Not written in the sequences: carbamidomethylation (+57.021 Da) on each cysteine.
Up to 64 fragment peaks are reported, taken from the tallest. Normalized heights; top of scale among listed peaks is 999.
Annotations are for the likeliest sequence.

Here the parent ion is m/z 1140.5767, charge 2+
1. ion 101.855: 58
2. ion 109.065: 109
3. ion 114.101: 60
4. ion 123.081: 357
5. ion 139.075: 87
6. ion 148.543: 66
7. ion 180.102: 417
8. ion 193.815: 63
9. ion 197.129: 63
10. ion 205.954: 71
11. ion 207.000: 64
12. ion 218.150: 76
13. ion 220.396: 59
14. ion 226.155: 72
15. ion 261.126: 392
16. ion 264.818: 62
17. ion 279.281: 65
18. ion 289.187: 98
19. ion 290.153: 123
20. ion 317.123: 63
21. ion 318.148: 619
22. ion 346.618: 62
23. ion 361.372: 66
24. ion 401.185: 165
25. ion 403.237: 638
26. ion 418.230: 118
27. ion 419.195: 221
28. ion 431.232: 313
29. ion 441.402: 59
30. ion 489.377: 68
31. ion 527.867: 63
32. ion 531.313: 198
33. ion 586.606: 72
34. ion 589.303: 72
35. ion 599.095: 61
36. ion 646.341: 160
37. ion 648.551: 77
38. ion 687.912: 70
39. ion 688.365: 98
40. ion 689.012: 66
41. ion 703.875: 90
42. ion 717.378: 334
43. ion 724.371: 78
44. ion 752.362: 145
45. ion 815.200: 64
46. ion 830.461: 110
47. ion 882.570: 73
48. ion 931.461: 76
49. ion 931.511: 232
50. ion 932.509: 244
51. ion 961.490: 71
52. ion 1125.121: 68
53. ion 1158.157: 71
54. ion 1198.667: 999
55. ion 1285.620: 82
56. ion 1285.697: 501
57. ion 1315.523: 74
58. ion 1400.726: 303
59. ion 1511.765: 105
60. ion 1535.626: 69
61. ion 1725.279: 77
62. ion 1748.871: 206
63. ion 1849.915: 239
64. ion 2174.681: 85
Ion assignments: 218.150 is y2 | 289.187 is y3 | 418.230 is y4 | 531.313 is y5 | 646.341 is y6 | 717.378 is y7 | 830.461 is y8 | 931.511 is y9 | 1198.667 is y12 | 1285.697 is y13 | 1400.726 is y14 | 1748.871 is y17 | 1849.915 is y18 | 261.126 is b2 | 318.148 is b3 | 431.232 is b4 | 589.303 is b6 | 752.362 is b7 | 1511.765 is y15-NH3 | 197.129 is b2-CH4SO | 688.365 is b7-CH4SO | 290.153 is a3 | 403.237 is a4 | 724.371 is a7 | 419.195 is internal-M[Oxidation]GIT | 932.509 is y9 M+1
Proposed sequence: IM[Oxidation]GITGYQDSPAVTLADLEAAK [confident]
PTMs: oxidation on M2
Chemical formula: C99H162N24O35S
Calculated mass: 2279.1355 Da
Mass error: +1.5 ppm
Matched intensity: 66%
Bonds covered: 17 of 21
Order taken from the database: I1-M2, P11-V13, A21-K22

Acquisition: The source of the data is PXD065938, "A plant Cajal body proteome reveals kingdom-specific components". organism=Nicotiana benthamiana. Digestion: trypsin. Where isotope peaks gave a fragment's charge, it was converted to its singly charged m/z.